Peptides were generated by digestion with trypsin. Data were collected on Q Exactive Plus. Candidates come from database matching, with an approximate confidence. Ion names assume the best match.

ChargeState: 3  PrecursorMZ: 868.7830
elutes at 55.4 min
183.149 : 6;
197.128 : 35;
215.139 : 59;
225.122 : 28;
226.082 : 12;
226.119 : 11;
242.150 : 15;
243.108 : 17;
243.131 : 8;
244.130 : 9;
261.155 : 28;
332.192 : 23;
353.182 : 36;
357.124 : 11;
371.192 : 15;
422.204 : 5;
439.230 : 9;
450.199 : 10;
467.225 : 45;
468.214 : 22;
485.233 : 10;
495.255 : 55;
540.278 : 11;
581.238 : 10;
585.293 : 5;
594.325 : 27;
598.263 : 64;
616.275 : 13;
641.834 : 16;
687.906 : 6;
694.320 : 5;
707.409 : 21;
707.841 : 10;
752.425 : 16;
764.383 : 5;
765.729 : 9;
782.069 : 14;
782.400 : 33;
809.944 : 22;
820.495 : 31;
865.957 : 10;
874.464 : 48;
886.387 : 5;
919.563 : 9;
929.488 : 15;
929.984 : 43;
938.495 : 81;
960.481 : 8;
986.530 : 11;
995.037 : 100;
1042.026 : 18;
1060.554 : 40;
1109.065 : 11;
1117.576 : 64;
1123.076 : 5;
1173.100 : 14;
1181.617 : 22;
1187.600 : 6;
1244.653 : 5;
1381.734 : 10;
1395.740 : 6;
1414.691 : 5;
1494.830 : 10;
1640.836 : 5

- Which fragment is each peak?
  y2 261.155; y3 332.192; y4 495.255; y5 594.325; y6 707.409; y7 820.495; y8 919.563; y12++ 687.906; y13++ 752.425; y14++ 809.944; y15++ 874.464; y16++ 938.495; y17++ 995.037; y18++ 1060.554; y19++ 1117.576; y20++ 1181.617; b2 243.131; b3 371.192; b4 485.233; b5 616.275; y2-NH3 244.130; y15-NH3++ 865.957; y16-H2O++ 929.488; y16-NH3++ 929.984; y17-NH3++ 986.530; y19-NH3++ 1109.065; y20-NH3++ 1173.100; b2-H2O 225.122; b3-H2O 353.182; b4-H2O 467.225; b5-H2O 598.263; a2 215.139; int LQ 242.150; int QN 243.108

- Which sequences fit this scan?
  ELQNMLQEDELRDAVLLVYANK (confident)

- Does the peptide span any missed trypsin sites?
  The count is 1, after R12.